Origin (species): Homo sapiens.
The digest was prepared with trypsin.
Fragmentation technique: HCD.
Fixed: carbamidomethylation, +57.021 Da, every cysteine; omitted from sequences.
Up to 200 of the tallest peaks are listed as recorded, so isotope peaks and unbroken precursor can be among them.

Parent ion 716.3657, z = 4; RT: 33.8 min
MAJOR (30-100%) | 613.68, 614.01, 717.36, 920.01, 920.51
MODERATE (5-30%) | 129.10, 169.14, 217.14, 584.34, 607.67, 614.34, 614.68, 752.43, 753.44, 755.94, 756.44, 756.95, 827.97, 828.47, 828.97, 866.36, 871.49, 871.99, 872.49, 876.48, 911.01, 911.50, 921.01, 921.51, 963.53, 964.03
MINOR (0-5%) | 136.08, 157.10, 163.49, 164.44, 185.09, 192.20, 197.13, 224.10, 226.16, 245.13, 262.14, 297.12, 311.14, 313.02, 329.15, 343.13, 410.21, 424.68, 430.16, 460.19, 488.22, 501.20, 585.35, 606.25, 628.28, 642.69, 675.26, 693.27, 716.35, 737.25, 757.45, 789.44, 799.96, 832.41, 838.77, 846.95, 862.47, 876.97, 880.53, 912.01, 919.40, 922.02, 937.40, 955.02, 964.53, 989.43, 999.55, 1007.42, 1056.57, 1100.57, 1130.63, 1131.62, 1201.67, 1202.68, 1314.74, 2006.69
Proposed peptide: LMSSSGTSDASPSGSPVLASYKPAPPKDK (0.99)
PTMs: none
Precursor error: +7.7 ppm
Protein match: Coiled-coil domain-containing protein 92 (CCDC92, Q53HC0)
Protein's organism: Homo sapiens
Measured neutral mass: 2861.434 Da
Residues the ladder does not order: L1-M2, S3-D9, G14-S15, P16-L18, S20-Y21, P23-A24, P25-K27, D28-K29
Fragment assignments: {"129.10": "y1-H2O", "136.08": "Imm-Y", "157.10": "int(SP-CO)", "169.14": "int(PV-CO)", "185.09": "int(SP)", "197.13": "int(PV)", "217.14": "a2", "226.16": "int(KP)", "245.13": "b2", "262.14": "y2", "329.15": "int(SPSG)", "488.22": "b5-H2O", "584.34": "y5", "585.35": "y5 isotope", "613.68": "y18^3", "614.01": "y18^3 isotope", "614.34": "y18^3 2nd isotope", "614.68": "y18^3 3rd isotope", "642.69": "y19^3", "752.43": "y7", "753.44": "y7 isotope", "755.94": "y14^2", "756.44": "y14^2 isotope", "756.95": "y14^2 2nd isotope", "757.45": "y14^2 3rd isotope", "827.97": "y16^2", "828.47": "y16^2 isotope", "828.97": "y16^2 2nd isotope", "862.47": "y17-H2O^2", "866.36": "b9", "871.49": "y17^2", "871.99": "y17^2 isotope", "872.49": "y17^2 2nd isotope", "880.53": "y8", "911.01": "y18-H2O^2", "911.50": "y18-H2O^2 isotope", "912.01": "y18-H2O^2 2nd isotope", "919.40": "b10-H2O", "920.01": "y18^2", "920.51": "y18^2 isotope", "921.01": "y18^2 2nd isotope", "921.51": "y18^2 3rd isotope", "937.40": "b10", "963.53": "y19^2", "964.03": "y19^2 isotope", "964.53": "y19^2 2nd isotope", "1130.63": "y10", "1201.67": "y11"}